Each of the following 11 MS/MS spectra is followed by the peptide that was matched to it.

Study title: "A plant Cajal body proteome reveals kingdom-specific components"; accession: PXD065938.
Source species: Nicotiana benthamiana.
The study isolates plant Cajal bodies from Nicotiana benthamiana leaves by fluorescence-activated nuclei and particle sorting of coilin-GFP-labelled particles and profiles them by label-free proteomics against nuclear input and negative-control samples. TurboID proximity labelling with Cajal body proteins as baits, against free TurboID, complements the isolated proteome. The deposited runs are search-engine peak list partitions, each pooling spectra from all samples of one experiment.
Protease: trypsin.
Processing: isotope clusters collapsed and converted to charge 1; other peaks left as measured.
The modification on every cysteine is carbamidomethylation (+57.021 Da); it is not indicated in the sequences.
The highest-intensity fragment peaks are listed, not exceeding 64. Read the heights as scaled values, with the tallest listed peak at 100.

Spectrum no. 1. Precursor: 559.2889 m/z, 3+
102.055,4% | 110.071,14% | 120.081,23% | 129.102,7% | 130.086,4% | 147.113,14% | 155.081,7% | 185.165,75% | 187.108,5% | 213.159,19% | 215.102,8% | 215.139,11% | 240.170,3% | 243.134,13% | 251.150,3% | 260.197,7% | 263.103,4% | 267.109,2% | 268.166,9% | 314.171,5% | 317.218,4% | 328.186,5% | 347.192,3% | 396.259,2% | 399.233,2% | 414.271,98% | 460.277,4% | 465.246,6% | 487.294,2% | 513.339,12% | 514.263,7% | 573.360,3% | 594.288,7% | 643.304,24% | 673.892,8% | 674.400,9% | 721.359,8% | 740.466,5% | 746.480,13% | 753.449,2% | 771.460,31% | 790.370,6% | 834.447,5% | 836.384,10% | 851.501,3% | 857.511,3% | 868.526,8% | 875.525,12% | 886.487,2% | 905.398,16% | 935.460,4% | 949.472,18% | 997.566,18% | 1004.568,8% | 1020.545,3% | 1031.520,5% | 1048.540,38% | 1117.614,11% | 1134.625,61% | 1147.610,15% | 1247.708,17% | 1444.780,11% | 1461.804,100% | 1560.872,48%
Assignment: RLEDEFDPTILAEK
Confidence in the match: almost certain
Bonds covered: 9 of 13
Precursor neutral mass: 1674.845 Da
Marked peaks: 102.055 (imm E), 120.081 (imm F), 129.102 (y1-18), 130.086 (y1-17), 147.113 (y1), 347.192 (y3), 399.233 (b3), 460.277 (y4), 514.263 (b4), 573.360 (y5), 643.304 (b5), 753.449 (y7-18), 771.460 (y7), 790.370 (b6), 886.487 (y8), 905.398 (b7)

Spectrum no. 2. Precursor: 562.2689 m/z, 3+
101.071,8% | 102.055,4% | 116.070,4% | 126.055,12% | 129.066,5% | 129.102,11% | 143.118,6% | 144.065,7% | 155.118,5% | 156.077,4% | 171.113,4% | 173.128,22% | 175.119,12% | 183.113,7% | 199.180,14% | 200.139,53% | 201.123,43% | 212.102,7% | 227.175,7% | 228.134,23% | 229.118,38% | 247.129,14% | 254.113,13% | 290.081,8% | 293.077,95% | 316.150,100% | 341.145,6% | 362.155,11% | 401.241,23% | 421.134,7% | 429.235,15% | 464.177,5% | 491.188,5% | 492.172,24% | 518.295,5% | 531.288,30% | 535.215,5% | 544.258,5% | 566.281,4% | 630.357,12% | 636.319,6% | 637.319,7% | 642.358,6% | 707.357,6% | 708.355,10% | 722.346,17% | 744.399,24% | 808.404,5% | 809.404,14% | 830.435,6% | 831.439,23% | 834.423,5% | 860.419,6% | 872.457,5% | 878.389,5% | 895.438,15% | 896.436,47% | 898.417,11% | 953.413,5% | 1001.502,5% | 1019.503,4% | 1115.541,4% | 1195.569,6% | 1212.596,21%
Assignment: (ac)-TQSNPNEQNVELNR
Confidence in the match: almost certain
Bonds covered: 9 of 13
Source protein: Photosystem II reaction center protein L (psbL, P60145)
Precursor neutral mass: 1683.785 Da
Marked peaks: 101.071 (imm Q), 102.055 (imm E), 116.070 (a1), 144.065 (b1), 175.119 (y1), 254.113 (b2-18), 341.145 (b3-18), 531.288 (y4), 630.357 (y5), 744.399 (y6), 872.457 (y7), 1001.502 (y8), 1115.541 (y9), 1195.569 (y10-17), 1212.596 (y10)

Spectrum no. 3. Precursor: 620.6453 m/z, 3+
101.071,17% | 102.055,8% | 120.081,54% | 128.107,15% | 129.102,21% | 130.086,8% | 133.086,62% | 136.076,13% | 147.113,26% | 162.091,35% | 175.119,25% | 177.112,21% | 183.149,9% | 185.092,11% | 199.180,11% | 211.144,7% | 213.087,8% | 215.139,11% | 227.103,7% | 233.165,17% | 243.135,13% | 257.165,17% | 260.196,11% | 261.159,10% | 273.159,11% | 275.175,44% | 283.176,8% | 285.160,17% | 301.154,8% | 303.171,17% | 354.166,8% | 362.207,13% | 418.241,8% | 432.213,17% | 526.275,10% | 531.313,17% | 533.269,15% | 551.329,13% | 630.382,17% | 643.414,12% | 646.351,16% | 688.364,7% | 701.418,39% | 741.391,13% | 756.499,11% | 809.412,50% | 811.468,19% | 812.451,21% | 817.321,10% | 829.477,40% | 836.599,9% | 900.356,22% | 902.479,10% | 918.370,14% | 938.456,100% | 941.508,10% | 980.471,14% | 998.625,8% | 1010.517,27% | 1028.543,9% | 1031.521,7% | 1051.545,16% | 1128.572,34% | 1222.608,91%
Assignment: QEEISDDTIQAVAEALK
Confidence in the match: almost certain
Bonds covered: 8 of 16
Precursor neutral mass: 1858.914 Da
Marked peaks: 101.071 (a1), 102.055 (imm E), 129.102 (y1-18), 130.086 (y1-17), 147.113 (y1), 260.196 (y2), 531.313 (y5), 630.382 (y6), 701.418 (y7), 811.468 (y8-18), 812.451 (y8-17), 817.321 (b7), 829.477 (y8), 900.356 (b8-18), 918.370 (b8)

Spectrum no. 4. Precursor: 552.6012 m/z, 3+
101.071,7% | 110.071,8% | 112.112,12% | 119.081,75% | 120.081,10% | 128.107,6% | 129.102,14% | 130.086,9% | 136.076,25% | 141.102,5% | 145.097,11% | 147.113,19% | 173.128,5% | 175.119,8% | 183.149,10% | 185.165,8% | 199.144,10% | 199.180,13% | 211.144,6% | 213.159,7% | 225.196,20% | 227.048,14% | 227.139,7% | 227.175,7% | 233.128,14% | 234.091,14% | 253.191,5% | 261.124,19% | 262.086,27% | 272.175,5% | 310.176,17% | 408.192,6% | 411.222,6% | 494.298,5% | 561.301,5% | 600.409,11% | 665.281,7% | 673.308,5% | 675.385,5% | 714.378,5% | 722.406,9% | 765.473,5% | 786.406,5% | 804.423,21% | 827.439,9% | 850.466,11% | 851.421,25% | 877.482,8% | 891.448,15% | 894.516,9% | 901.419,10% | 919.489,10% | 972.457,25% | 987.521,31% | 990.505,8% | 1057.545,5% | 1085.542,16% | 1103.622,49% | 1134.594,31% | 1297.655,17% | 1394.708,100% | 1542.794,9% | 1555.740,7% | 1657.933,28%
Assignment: TCPYFHQLDALYK
Confidence in the match: almost certain
Bonds covered: 9 of 12
Precursor neutral mass: 1654.782 Da
Marked peaks: 101.071 (imm Q), 110.071 (imm H), 120.081 (imm F), 129.102 (y1-18), 130.086 (y1-17), 136.076 (imm Y), 147.113 (y1), 234.091 (a2), 262.086 (b2), 310.176 (y2), 408.192 (internal PYF), 494.298 (y4), 673.308 (internal PYFHQ), 722.406 (y6), 850.466 (y7), 987.521 (y8), 1134.594 (y9), 1297.655 (y10), 1394.708 (y11)

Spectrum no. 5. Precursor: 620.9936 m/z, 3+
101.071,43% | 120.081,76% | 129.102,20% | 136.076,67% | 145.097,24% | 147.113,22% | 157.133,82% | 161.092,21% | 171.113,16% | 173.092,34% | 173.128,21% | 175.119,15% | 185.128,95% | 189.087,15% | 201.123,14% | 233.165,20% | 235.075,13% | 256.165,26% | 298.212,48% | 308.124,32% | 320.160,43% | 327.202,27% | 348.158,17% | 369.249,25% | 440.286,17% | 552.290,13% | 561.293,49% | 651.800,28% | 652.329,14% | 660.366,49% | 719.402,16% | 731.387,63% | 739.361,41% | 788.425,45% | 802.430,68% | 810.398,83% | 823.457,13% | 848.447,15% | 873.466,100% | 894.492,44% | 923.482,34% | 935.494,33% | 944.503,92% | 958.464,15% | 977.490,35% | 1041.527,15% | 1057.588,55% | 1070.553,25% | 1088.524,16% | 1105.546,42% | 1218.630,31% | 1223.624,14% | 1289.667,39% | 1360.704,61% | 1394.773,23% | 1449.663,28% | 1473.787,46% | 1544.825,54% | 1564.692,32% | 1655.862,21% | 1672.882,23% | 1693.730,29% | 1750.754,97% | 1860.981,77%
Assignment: TSQALAALQEESSELRK
Confidence in the match: almost certain
Bonds covered: 11 of 16
Precursor neutral mass: 1859.959 Da
Marked peaks: 101.071 (imm Q), 129.102 (y1-18), 147.113 (y1), 161.092 (a2), 189.087 (b2), 719.402 (y6), 848.447 (y7), 977.490 (y8), 1088.524 (y9-17), 1105.546 (y9), 1218.630 (y10), 1289.667 (y11), 1360.704 (y12), 1473.787 (y13), 1544.825 (y14), 1655.862 (y15-17), 1672.882 (y15)

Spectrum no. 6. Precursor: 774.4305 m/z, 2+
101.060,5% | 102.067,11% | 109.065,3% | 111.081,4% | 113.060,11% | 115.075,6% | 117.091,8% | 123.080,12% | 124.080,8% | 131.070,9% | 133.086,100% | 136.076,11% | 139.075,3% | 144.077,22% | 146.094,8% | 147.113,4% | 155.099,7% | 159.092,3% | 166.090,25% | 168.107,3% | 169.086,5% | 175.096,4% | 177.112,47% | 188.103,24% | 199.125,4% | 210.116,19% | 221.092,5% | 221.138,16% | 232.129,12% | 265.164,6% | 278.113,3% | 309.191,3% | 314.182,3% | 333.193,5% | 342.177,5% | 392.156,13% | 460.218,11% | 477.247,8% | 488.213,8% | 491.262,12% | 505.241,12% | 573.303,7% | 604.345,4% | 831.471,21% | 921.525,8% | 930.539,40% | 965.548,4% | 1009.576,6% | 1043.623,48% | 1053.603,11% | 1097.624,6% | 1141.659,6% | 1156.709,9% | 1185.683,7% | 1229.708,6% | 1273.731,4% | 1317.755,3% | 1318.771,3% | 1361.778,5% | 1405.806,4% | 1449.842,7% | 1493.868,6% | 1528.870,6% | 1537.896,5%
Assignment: YGGNIIVNLIGTWK
Confidence in the match: almost certain
Bonds covered: 10 of 13
Source protein: Protein transport protein Sec61 subunit alpha (LOC104247866, A0A1U7YJZ0)
Precursor neutral mass: 1546.846 Da
Marked peaks: 136.076 (imm Y), 147.113 (y1), 159.092 (imm W), 221.092 (b2), 278.113 (b3), 333.193 (y2), 342.177 (internal GGNI), 392.156 (b4), 477.247 (a5), 488.213 (b5-17), 491.262 (y4), 505.241 (b5), 604.345 (y5), 831.471 (y7), 930.539 (y8), 1043.623 (y9), 1156.709 (y10)

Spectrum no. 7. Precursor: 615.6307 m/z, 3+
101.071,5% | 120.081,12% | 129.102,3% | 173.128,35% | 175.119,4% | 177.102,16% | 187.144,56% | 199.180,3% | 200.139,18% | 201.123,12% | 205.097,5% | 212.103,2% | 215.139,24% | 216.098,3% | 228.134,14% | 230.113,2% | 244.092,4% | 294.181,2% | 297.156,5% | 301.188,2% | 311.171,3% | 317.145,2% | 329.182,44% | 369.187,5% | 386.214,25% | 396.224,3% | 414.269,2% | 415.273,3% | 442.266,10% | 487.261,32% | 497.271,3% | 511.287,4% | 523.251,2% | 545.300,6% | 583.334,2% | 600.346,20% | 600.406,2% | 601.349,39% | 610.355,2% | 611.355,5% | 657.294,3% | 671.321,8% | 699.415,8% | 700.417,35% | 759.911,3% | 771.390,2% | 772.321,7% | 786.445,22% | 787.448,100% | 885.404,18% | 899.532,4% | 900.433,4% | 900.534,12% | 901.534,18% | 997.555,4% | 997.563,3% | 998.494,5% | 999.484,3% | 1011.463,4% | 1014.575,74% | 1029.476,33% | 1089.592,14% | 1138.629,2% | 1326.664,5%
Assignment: GFDQATNLILDESHER
Confidence in the match: highly likely
Bonds covered: 7 of 15
Source protein: U6 snRNA-associated Sm-like protein LSm8 (LOC104238444, A0A1U7XX52)
Precursor neutral mass: 1843.870 Da
Marked peaks: 101.071 (imm Q), 120.081 (imm F), 175.119 (y1), 177.102 (a2), 205.097 (b2), 657.294 (y5), 772.321 (y6), 885.404 (y7), 998.494 (y8), 1326.664 (y11)

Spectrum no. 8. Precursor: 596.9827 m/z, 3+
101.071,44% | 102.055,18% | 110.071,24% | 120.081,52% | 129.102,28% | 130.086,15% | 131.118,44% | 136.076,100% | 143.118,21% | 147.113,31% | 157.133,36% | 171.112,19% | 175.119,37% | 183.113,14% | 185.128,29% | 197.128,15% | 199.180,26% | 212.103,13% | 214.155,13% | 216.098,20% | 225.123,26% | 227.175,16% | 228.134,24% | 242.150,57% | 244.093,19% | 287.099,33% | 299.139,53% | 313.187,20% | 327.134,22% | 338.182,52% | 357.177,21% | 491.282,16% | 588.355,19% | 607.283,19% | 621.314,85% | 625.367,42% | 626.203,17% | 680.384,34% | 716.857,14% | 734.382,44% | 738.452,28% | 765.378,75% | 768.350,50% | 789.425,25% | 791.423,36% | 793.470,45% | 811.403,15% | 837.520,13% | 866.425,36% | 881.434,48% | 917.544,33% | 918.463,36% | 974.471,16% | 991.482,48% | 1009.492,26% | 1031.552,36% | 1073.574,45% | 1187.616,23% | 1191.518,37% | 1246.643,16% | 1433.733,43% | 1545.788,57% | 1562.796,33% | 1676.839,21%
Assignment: ILEQTVLEM(ox)NNDLIK
Confidence in the match: highly likely
Bonds covered: 5 of 14
Precursor neutral mass: 1787.926 Da
Marked peaks: 101.071 (imm Q), 102.055 (imm E), 129.102 (y1-18), 130.086 (y1-17), 147.113 (y1), 199.180 (a2), 227.175 (b2), 974.471 (y8-18), 1073.574 (b9), 1187.616 (b10), 1433.733 (y12), 1545.788 (y13-17), 1562.796 (y13)

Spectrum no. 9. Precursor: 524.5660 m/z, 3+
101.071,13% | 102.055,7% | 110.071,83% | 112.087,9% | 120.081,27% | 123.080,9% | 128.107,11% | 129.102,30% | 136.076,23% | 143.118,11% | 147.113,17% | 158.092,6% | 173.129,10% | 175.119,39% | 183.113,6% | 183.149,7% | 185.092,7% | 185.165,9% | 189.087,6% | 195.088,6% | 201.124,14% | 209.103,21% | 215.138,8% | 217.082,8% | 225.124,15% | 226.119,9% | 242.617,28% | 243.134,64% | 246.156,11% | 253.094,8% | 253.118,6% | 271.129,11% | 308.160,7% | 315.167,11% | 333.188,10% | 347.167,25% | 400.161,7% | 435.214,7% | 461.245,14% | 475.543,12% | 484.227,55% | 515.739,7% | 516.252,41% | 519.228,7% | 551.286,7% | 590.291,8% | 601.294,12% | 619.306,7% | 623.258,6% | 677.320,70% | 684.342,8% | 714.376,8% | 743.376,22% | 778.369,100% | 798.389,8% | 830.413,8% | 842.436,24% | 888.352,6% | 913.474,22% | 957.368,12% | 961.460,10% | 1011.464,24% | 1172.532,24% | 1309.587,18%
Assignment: FDHSESANSLHGDR
Confidence in the match: almost certain
Bonds covered: 9 of 13
Precursor neutral mass: 1570.676 Da
Marked peaks: 102.055 (imm E), 110.071 (imm H), 112.087 (imm R-17), 120.081 (imm F), 158.092 (y1-17), 175.119 (y1), 242.617 (y4(2+)), 315.167 (internal NSL), 347.167 (y3), 400.161 (b3), 435.214 (y8(2+)), 475.543 (y13(3+)), 484.227 (y4), 684.342 (y6), 798.389 (y7), 888.352 (b8), 957.368 (b9-18), 1172.532 (y11), 1309.587 (y12)

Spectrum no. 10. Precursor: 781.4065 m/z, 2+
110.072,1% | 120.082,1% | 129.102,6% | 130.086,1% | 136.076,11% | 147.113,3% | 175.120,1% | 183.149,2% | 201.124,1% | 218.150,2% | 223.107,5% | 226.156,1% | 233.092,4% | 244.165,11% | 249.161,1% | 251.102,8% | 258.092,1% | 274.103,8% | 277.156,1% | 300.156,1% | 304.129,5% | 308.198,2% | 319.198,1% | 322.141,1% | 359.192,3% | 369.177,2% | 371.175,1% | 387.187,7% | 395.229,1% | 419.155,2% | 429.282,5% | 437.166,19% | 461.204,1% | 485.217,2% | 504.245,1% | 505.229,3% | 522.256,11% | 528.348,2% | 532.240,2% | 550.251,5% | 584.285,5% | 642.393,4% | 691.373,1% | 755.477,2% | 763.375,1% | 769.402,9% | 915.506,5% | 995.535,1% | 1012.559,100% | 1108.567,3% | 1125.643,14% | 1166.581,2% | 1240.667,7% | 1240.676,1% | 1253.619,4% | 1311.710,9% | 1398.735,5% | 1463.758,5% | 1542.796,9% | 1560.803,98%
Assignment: YSADLPCINVGKPK
Confidence in the match: almost certain
Bonds covered: 12 of 13
Precursor neutral mass: 1560.798 Da
Marked peaks: 129.102 (y1-18), 130.086 (y1-17), 136.076 (imm Y), 147.113 (y1), 223.107 (a2), 226.156 (y2-18), 233.092 (b2-18), 244.165 (y2), 251.102 (b2), 258.092 (internal PC), 274.103 (internal SAD), 300.156 (internal ADL), 304.129 (b3-18), 322.141 (b3), 371.175 (internal LPC), 387.187 (internal SADL), 419.155 (b4-18), 429.282 (y4), 437.166 (b4), 485.217 (internal PCIN), 522.256 (a5), 528.348 (y5), 532.240 (b5-18), 550.251 (b5), 584.285 (internal PCINV), 642.393 (y6), 755.477 (y7), 915.506 (y8), 995.535 (y9-17), 1012.559 (y9), 1125.643 (y10), 1240.676 (y11), 1311.710 (y12), 1398.735 (y13)

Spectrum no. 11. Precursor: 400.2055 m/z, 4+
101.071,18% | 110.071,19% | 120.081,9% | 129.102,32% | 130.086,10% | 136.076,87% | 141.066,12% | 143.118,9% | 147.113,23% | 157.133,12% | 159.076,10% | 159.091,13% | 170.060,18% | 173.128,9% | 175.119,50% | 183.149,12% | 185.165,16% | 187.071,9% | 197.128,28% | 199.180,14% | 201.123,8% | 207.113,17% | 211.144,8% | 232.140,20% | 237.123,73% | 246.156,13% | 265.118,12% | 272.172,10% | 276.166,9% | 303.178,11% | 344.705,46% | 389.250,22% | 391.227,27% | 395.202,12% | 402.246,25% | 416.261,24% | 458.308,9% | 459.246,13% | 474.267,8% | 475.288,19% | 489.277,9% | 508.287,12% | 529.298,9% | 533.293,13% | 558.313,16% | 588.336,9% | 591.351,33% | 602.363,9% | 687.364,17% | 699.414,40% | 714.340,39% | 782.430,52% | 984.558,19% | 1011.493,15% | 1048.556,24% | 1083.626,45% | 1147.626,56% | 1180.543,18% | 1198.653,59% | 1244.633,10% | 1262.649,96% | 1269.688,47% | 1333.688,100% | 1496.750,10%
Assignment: TYADVM(ox)REEALKR
Confidence in the match: almost certain
Bonds covered: 6 of 12
Precursor neutral mass: 1596.793 Da
Marked peaks: 136.076 (imm Y), 175.119 (y1), 237.123 (a2), 265.118 (b2), 984.558 (y8-64), 1048.556 (y8), 1083.626 (y9-64), 1147.626 (y9), 1198.653 (y10-64), 1244.633 (y10-18), 1262.649 (y10), 1269.688 (y11-64), 1333.688 (y11), 1496.750 (y12)